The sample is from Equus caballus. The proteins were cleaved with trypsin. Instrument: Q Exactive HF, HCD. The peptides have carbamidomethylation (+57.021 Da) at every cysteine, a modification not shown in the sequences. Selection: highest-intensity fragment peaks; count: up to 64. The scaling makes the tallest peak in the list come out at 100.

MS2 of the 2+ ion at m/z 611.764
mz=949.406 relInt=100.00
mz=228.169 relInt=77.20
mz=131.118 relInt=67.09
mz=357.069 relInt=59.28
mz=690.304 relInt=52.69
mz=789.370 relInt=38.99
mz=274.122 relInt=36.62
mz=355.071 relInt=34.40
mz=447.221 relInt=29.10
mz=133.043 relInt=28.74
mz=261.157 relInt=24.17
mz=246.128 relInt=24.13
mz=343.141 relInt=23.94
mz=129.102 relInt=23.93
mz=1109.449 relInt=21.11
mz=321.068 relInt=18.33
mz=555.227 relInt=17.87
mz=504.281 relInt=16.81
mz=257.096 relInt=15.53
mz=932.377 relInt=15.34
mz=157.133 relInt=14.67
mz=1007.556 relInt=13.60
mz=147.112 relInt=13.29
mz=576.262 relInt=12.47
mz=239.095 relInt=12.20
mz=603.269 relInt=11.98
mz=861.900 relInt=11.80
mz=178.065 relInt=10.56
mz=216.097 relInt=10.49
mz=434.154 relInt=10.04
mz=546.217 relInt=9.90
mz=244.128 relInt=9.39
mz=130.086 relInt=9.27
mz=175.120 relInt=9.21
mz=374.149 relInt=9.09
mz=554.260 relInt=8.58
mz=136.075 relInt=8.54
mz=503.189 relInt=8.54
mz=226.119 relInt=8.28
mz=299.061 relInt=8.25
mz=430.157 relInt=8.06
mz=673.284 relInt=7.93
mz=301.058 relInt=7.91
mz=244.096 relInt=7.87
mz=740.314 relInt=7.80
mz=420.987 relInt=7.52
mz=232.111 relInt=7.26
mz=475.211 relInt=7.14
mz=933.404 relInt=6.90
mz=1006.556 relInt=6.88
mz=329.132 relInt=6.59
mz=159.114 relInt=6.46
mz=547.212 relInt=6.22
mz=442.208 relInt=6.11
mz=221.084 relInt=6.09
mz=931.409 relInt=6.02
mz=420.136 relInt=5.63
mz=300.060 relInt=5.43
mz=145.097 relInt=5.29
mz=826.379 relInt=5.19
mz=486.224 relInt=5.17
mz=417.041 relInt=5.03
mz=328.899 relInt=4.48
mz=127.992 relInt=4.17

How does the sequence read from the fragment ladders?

The precursor at m/z 611.764 with charge 2+ has a neutral mass of 1221.513 Da.

y series, read from the C-terminus, starting from water plus a proton (19.018):
y1 147.112: +128.094 = K
y2 261.157: +114.045 = N
y(n) 447.221: +186.064 = a gap that fits W, or A + D, or E + G (order open)
y(n) 576.262: +129.041 = E
y(n) 690.304: +114.042 = N
y(n) 789.370: +99.066 = V
y(n) 949.406: +160.036 = C(+57.02)
y(n) 1109.449: +160.043 = C(+57.02)
Remainder from the last y ion to MH+: 113.07 = L/I

b ions, from the N-terminus, starting at a proton (1.007):
b2 274.122: +273.115 = a gap that fits C(+57.02) + L/I, or S + W (order open)
b3 434.154: +160.032 = C(+57.02)

Sequence with mass gaps: LCCVNE<gap 186.064>NK. Any L could be I.

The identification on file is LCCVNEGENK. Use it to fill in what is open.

186.064 Da is GE, whose residues add up to 186.064.
The whole peptide comes to 1221.512 Da, against 1221.513 measured.

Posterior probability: 99%
Interpreted peaks:
ion	m/z
y1	147.11
y2	261.16
y4	447.22
y5	576.26
y6	690.30
y7	789.37
y8	949.41
y8^2	475.21
y9	1109.45
y9^2	555.23
b2	274.12
b3	434.15
y1-H2O	129.10
y1-NH3	130.09
y2-NH3	244.13
y6-NH3	673.28
y8-H2O	931.41
y8-NH3	932.38
y9-H2O^2	546.22
a2	246.13
internal CC	321.07
internal CVN	374.15
internal CCV	420.14
internal NEGE	430.16
internal CVNE	503.19
C(cam) immonium	133.04